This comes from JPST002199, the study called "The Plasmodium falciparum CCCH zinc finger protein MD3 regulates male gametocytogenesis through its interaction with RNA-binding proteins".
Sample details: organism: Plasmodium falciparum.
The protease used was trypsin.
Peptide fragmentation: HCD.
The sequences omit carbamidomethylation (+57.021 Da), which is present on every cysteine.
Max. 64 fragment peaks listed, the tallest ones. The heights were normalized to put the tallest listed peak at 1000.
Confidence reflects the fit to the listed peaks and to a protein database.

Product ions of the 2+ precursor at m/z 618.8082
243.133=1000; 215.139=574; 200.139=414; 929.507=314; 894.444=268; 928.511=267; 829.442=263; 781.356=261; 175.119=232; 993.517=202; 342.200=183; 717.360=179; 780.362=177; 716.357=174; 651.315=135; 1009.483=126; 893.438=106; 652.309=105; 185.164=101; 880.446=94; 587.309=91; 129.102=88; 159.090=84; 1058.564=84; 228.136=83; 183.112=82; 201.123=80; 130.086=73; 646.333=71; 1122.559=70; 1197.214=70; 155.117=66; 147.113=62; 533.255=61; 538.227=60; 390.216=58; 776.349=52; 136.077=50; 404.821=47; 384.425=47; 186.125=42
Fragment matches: y1 at 147.113; y4 at 533.255; y5 at 646.333; y7 at 880.446; y8 at 1009.483; y9 at 1122.559; b2 at 228.136; y1-H2O at 129.102; y1-NH3 at 130.086; a2 at 200.139
ID: NIESFIQEEK
Confidence: confident, 99%
Other possibilities: none
Modified residues: none
Molecular formula: C54H85N13O20
Precursor error: -1.2 ppm
Intensity explained: 17%
Observed mass: 1235.602 Da
Stretches of unproven order: S4-F5, Q7-E9
Probable co-eluting peptide: IEVIEIM[+15.9949]TDR (2+), giving y1 at 175.119; b2 at 243.133; b3 at 342.200; y4 at 538.227; y5 at 651.315; y7 at 893.438